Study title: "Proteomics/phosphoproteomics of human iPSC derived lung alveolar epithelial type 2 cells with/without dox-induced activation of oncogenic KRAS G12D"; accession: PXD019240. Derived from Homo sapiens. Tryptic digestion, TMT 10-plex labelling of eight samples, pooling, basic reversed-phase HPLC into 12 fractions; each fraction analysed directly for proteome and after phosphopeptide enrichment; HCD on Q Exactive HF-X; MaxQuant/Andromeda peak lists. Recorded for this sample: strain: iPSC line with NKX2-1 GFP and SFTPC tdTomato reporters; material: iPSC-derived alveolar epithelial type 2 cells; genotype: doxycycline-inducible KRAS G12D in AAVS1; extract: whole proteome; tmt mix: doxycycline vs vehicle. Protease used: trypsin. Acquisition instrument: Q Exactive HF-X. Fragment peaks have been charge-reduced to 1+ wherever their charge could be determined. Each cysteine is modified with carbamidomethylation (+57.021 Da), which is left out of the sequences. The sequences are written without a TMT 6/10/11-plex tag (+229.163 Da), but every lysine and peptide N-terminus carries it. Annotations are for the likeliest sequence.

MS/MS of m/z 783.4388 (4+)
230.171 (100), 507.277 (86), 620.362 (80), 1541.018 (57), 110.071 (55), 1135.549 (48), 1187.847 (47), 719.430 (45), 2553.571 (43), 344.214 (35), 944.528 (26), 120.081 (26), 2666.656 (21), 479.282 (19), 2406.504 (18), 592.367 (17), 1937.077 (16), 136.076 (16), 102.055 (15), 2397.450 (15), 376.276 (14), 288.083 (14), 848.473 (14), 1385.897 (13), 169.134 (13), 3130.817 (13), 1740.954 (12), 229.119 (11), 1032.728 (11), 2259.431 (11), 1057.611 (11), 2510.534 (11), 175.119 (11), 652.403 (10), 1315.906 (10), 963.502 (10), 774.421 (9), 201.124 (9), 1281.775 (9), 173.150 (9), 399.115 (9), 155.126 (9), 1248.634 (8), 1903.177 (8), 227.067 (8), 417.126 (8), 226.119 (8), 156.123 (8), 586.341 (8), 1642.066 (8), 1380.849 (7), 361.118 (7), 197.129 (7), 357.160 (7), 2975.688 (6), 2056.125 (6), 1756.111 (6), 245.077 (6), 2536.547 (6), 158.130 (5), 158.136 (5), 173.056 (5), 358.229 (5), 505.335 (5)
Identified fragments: 175.119 [y1 +R], 1281.775 [y9], 1380.849 [y10 +V], 1740.954 [y13 +CAE], 1937.077 [y15 +PV], 358.229 [b1 +Q], 586.341 [b3 +LD], 774.421 [b5 +ST], 944.528 [b7 +IG], 1057.611 [b8 +I], 2056.125 [y16-H2O], 102.055 [E immonium], 110.071 [H immonium], 120.081 [F immonium], 230.171 [tag ion]
Call: QLDSTIGIHPVCAEVFTTLSVTKR - 90%
Monoisotopic mass: 3129.7262 Da
Error: -0.0 ppm
Explained intensity: 27%
Bonds covered: 10 of 23
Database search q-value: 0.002
Protein match: Thioredoxin reductase 1, cytoplasmic (TXNRD1, Q16881)
Residues the ladder does not order: L2-D3, S4-T5, I6-G7, P10-V11, C12-E14, F16-K23